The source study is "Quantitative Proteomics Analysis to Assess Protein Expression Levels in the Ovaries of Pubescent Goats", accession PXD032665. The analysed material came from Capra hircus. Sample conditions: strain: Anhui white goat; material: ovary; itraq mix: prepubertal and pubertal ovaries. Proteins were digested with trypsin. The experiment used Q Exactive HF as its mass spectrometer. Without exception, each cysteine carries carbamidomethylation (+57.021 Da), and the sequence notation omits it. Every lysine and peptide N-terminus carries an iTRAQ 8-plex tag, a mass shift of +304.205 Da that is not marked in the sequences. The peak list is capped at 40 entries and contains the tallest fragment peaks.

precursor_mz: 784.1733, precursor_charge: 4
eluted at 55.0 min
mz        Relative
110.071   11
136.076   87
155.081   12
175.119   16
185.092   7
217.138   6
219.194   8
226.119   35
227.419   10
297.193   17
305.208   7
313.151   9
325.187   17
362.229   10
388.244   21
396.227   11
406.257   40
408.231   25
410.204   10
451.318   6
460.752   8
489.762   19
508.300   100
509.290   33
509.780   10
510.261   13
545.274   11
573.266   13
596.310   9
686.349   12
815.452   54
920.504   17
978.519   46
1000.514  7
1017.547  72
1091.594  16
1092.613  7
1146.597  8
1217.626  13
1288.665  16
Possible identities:
  TPPSAGYLVMLSPGAVAAEPPSLDPVHR (90%)
Modified residues: only the fixed ones | Stretches of unproven order: P2-G6, V9-V16, P21-D24, P25-H27
Assignments: y1 at 175.119; y4 at 508.300; y8 at 920.504; y8++ at 460.752; y9 at 1017.547; y10 at 1146.597; y11 at 1217.626; y12 at 1288.665; b1 at 406.257; b6 at 815.452; b7 at 978.519; b8 at 1091.594; y9-NH3 at 1000.514; int PG at 155.081; int PS at 185.092; int PGA at 226.119; int PSAG at 313.151; int PGAV at 325.187; int PGAVA at 396.227; int PPSAG at 410.204; int PPSAGY at 573.266; imm. H at 110.071; imm. Y at 136.076